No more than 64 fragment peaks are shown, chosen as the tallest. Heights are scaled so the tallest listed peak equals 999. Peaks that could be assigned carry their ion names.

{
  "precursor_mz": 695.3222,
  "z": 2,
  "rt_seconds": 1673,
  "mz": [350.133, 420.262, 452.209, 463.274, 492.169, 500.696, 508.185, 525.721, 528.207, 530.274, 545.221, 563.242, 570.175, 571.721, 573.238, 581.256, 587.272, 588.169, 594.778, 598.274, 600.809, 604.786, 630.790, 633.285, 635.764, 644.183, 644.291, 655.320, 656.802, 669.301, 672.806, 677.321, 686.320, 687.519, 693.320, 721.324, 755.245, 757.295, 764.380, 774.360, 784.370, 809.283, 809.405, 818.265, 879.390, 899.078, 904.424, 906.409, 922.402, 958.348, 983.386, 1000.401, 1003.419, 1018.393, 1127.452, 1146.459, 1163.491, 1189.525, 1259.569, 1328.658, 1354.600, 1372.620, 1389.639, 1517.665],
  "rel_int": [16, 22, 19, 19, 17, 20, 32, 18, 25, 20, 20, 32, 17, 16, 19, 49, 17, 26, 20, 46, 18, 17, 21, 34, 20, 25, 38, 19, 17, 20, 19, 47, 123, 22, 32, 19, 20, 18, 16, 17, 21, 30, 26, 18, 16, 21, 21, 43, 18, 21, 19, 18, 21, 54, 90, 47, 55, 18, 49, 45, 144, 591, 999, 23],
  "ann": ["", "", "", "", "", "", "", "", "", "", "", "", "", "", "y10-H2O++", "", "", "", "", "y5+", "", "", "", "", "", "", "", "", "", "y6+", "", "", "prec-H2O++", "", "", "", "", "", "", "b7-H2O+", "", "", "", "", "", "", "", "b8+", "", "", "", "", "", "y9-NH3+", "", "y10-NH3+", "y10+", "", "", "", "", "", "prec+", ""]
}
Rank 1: LIQNLDANHDGR and an aluminium ion in place of three protons (+23.958 Da), position not fixed by the fragments (prob. 40%); alternatively something unlisted (prob. 60%)
Neutral mass: 1388.630 Da

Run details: The analysed material came from Homo sapiens. Experimental condition: material: esophageal biopsy. Digested with trypsin. The mass spectrometer used for acquisition was timsTOF Pro 2.